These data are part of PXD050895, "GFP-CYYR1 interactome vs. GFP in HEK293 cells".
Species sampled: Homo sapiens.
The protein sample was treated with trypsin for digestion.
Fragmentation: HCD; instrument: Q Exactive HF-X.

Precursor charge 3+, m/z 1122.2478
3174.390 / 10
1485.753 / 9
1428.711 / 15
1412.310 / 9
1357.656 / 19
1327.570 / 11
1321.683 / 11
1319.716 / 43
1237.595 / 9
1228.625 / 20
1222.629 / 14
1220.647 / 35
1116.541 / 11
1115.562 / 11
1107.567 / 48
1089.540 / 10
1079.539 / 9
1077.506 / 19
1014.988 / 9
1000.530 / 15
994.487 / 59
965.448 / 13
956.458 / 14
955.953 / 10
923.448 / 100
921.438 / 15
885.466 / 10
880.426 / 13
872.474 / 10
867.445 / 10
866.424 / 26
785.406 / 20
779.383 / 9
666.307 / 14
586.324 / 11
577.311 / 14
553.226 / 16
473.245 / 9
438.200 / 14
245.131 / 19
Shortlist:
1. MLVELSKAQDIEAGDGTTSVVIIAGSLLDSCTK	0.99
Modifications: none
Chemical formula: C143H246N36O52S2
Calculated mass: 3363.7153 Da
Precursor mass error: +1.9 ppm
From protein: T-complex protein 1 subunit delta (CCT4, P50991)
Protein positions: 90-122
Order not shown by the fragments: M1-L2, V3-E4, S6-D10, I11-G14, D15-V20, S26-L27, S30-K33
Peak identities:
245.131  b2
438.200  y4
473.245  b4
553.226  y5
586.324  b5
666.307  y6
866.424  y8
921.438  b18-H2O++
923.448  y9
965.448  b19-NH3++
994.487  y10
1014.988  b20-NH3++
1107.567  y11
1115.562  b10
1220.647  y12
1319.716  y13
1485.753  b14